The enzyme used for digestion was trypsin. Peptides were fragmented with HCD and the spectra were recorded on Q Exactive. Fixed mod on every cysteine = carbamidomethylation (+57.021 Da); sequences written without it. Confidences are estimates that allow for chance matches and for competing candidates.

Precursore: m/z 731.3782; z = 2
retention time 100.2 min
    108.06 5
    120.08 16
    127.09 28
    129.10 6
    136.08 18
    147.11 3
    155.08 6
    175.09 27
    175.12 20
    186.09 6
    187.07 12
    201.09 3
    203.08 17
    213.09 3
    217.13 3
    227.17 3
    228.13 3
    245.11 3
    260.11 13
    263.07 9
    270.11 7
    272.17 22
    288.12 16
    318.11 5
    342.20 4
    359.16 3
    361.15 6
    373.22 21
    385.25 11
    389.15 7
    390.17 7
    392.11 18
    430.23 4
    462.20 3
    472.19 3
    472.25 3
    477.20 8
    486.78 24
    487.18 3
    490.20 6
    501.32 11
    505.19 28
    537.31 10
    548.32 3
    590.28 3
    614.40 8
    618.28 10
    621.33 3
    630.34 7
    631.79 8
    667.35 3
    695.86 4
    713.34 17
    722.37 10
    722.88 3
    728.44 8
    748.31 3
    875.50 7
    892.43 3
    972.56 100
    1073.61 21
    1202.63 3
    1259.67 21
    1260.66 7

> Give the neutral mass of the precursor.
(m/z − 1.00728) × 2 = 1460.742 Da.

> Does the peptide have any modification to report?
None to report.

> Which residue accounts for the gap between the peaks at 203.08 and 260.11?
The gap is 57.03, which matches glycine (G), residue mass 57.02.

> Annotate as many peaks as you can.
* 175.12 = y1
* 272.17 = y2
* 373.22 = y3
* 501.32 = y4
* 614.40 = y5
* 728.44 = y6
* 875.50 = y7
* 972.56 = y8
* 486.78 = y8(2+)
* 1073.61 = y9
* 537.31 = y9(2+)
* 1259.67 = y11
* 630.34 = y11(2+)
* 695.86 = y12(2+)
* 203.08 = b2
* 260.11 = b3
* 389.15 = b4
* 490.20 = b5
* 621.33 = y11-H2O(2+)
* 472.19 = b5-H2O
* 175.09 = a2
* 361.15 = a4
* 462.20 = a5
* 722.37 = precursor-H2O(2+)
* 187.07 = int GE
* 228.13 = int NL
* 270.11 = int GET-H2O
* 288.12 = int GET
* 318.11 = int MGE
* 472.25 = int PFNL
* 120.08 = immonium F

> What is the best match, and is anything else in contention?
AMGETPFNLKTPR 0.99

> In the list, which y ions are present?
y1, y2, y3, y4, y5, y6, y7, y8, y9, y11 and y12.

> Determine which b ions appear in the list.
b2, b3, b4 and b5.